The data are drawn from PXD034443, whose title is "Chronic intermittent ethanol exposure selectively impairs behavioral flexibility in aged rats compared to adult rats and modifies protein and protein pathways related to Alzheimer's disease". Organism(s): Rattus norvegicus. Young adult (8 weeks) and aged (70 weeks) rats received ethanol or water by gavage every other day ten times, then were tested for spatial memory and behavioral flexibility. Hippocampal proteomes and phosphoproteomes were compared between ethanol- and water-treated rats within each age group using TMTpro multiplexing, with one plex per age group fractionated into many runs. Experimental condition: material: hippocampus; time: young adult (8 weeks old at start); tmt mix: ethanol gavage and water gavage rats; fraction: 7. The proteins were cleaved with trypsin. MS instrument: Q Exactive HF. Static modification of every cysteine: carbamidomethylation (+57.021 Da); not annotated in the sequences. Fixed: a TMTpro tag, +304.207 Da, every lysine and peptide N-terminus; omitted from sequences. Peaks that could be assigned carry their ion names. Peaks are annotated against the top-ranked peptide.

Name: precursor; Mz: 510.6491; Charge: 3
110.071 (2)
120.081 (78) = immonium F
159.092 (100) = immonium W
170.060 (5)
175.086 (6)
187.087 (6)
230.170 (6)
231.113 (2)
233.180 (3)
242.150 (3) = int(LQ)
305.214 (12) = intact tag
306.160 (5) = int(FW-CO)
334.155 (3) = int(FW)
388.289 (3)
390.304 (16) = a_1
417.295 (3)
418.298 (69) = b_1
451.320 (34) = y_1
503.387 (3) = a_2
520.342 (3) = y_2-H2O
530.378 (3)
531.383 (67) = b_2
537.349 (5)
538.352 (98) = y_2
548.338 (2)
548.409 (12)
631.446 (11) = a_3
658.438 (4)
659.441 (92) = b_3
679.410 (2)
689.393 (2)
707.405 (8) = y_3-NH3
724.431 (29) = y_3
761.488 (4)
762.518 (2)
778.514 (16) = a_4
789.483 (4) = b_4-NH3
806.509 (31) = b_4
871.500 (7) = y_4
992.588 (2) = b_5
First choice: ILQFWSK
Match probability: 0.99
Formula: C62[13C]14H118N12[15N]4O16
Theoretical neutral mass: 1528.9263 Da
Precursor mass error: -0.5 ppm
Cleavages seen: 6 of 6
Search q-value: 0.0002